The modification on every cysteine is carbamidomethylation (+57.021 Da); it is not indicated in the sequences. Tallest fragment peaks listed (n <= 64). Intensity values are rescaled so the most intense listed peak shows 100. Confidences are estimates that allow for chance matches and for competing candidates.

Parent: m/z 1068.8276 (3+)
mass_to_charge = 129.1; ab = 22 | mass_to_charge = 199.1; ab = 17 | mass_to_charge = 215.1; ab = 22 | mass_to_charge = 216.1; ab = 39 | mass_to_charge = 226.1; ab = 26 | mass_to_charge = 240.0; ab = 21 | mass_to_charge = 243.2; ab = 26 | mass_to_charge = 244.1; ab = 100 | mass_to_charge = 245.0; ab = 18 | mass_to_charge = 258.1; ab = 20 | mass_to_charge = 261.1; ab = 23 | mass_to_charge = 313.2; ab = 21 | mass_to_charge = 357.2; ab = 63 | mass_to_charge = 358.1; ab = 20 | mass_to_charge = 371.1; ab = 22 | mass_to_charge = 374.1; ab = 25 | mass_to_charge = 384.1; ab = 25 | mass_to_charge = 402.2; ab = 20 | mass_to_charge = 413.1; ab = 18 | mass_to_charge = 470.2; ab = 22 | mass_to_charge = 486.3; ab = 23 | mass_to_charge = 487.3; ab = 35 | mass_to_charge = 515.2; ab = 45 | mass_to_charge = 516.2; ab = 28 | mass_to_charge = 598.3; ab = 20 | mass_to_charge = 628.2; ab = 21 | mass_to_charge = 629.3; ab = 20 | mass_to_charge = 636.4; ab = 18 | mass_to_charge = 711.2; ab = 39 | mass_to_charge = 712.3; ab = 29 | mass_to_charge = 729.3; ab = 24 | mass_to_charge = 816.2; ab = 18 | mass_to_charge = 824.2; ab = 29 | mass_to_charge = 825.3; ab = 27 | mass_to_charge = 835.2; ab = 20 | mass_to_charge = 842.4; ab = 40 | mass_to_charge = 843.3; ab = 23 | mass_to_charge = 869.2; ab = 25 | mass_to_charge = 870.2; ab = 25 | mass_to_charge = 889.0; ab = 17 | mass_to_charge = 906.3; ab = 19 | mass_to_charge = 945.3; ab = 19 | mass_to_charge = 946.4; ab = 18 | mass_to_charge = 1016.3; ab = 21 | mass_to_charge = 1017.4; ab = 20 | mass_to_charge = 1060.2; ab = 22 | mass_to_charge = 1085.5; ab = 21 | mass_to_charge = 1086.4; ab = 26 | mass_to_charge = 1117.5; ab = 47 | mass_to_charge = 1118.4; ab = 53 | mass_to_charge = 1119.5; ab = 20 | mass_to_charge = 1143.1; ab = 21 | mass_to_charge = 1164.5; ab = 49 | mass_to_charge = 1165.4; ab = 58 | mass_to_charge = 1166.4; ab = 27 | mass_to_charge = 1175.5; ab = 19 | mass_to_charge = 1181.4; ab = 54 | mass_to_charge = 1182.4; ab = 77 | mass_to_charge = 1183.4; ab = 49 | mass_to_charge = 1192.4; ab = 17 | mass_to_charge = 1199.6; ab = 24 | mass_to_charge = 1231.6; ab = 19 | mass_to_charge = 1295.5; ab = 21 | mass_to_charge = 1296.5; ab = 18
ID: NELEQELDDLNDRLDEAGGATAAQM[Oxidation]DLNK
Confidence: 99%
Competing matches: none
Modifications: oxidation on M25 | Molecular formula: C129H210N38O55S | Precursor error: +2.7 ppm | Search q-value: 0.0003 | Residues the ladder does not order: N1-E2, Q5-E6, L7-D8, N11-D12, R13-A17, G18-T21, A23-Q24, M25-D26, N28-K29
Interpreted peaks:
261.1 y2
374.1 y3
636.4 y5
835.2 y7
906.3 y8
1192.4 y12
889.0 y17++
1060.2 y20++
1117.5 y21++
1231.6 y23++
244.1 b2
357.2 b3
486.3 b4
1086.4 b9
1199.6 b10
129.1 y1-H2O
243.2 y2-H2O
226.1 b2-H2O
1295.5 b11-H2O
216.1 a2
1175.5 y12-NH3 or y22++
358.1 b3 M+1
1296.5 b11-H2O M+1

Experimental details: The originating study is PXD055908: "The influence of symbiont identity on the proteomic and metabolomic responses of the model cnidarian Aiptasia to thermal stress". Source organism: Exaiptasia diaphana. The sample: material: host tissue fraction (symbionts removed). Digestion was done with trypsin. The measurements used Orbitrap Fusion Lumos as the mass spectrometer and HCD for fragmentation. Fragment masses are of low resolution, good to about 0.5 m/z.